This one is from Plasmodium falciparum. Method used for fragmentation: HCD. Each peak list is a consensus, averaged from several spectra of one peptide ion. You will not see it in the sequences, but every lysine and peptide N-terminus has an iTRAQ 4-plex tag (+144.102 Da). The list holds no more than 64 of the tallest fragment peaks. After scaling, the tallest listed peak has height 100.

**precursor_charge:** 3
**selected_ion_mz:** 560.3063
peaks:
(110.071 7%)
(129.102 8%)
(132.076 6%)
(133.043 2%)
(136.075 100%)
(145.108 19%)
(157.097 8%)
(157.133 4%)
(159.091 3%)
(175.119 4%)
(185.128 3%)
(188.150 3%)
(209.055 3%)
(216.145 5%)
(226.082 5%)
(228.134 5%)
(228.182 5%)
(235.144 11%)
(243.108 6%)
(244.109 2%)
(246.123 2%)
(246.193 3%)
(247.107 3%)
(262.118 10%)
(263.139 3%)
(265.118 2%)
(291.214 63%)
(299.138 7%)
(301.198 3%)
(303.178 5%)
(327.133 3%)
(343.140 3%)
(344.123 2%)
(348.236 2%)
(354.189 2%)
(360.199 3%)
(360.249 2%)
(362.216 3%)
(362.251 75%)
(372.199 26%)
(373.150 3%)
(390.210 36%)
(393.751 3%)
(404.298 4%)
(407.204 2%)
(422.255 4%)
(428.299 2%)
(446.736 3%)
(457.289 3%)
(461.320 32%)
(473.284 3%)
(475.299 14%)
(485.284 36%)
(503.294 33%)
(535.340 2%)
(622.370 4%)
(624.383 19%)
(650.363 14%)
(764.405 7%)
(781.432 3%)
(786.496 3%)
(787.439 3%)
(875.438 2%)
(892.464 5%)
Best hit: ASSIFNQYYVAK (high, 99%)
Modifications: only the fixed ones | Chemical formula: C73[13C]6H119N17[15N]2O21 | Monoisotopic mass: 1677.8970 Da | Backbone bonds with an ion: 11 of 11 | Order not shown by the fragments: none
Ions assigned: 136.075 = imm Y, 145.108 = cleaved tag, 188.150 = a1+, 216.145 = b1+, 235.144 = int. YV-CO, 243.108 = int. NQ, 244.109 = int. NQ iso1, 262.118 = int. FN, 263.139 = int. YV, 291.214 = y1+, 299.138 = int. YY-CO, 303.178 = b2+, 327.133 = int. YY, 362.216 = a3+, 362.251 = y2+, 372.199 = b3-H2O+, 390.210 = b3+, 461.320 = y3+, 475.299 = a4+, 485.284 = b4-H2O+, 503.294 = b4+, 622.370 = a5+, 624.383 = y4+, 650.363 = b5+, 764.405 = b6+, 787.439 = y5+, 875.438 = b7-NH3+, 892.464 = b7+